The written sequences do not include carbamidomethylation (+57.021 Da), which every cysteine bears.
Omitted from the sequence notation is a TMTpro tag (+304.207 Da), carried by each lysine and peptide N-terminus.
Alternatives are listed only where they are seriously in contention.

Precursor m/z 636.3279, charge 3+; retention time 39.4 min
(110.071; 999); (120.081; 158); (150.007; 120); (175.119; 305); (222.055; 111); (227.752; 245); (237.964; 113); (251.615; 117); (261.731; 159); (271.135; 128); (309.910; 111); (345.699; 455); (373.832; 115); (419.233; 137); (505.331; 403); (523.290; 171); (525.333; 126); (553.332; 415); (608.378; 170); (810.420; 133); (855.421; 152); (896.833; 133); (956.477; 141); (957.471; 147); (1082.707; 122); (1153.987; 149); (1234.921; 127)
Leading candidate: TFHFNTVEEVHSR
Certainty: 0.98
Modifications: only the fixed ones | Elemental formula: C79[13C]7H128N22[15N]2O25 | Error: -2.1 ppm | Matched intensity: 51% | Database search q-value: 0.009 | Protein: Leukocyte elastase inhibitor (SERPINB1, P30740) | Species: Homo sapiens | Precursor neutral mass: 1905.962 Da | Order not fixed by the main ion series: T1-F2, V7-S12
Marked peaks:
- y1, 175.119
- y7, 855.421
- y8, 956.477
- b2, 553.332
- b3²⁺, 345.699
- b4²⁺, 419.233
- a2, 525.333
- imm. H, 110.071
- imm. F, 120.081

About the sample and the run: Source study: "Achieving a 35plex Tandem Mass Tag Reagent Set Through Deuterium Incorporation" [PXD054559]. Sample: Homo sapiens. Enzyme: trypsin. Fragmentation by HCD.